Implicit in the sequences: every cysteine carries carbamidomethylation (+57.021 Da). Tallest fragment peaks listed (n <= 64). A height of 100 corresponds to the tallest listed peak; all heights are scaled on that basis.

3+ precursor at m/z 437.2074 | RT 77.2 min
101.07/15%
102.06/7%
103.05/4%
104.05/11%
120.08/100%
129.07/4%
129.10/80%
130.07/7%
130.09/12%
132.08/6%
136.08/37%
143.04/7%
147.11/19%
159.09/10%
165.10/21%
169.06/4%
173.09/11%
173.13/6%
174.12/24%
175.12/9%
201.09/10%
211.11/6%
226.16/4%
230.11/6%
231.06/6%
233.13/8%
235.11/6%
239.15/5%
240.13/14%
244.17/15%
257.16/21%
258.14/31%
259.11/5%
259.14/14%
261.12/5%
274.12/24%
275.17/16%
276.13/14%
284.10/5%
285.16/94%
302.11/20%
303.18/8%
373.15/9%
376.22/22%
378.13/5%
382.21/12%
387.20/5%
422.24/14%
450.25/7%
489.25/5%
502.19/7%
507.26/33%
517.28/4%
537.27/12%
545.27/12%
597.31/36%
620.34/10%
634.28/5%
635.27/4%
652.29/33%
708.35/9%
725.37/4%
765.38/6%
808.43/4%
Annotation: y1+ at 147.11 | y2+ at 275.17 | y3+ at 376.22 | y4+ at 507.26 | y5+ at 620.34 | y7+ at 808.43 | b2+ at 302.11 | b3+ at 373.15 | b4+ at 502.19 | y1-H2O+ at 129.10 | y1-NH3+ at 130.09 | y2-H2O+ at 257.16 | y2-NH3+ at 258.14 | y4-H2O+ at 489.25 | b2-H2O+ at 284.10 | a2+ at 274.12 | imm Q at 101.07 | imm E at 102.06 | imm M at 104.05 | imm W at 159.09
Interpretation: DWAESTLMTQK
Estimated probability: 99%
Mods: none | Molecular formula: C56H88N14O20S | Precursor error: -1.2 ppm | Intensity explained: 36% | Bond coverage: 8 of 10 | Species: Homo sapiens | Order not fixed by the main ion series: D1-W2, S5-T6

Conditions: The sample is from Homo sapiens. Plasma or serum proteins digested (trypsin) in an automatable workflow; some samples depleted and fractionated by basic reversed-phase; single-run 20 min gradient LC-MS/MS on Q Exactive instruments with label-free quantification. The sample: extract: depleted plasma, basic reversed-phase peptide fraction; fraction: 7. Digestion protease: trypsin. Method used for fragmentation: HCD.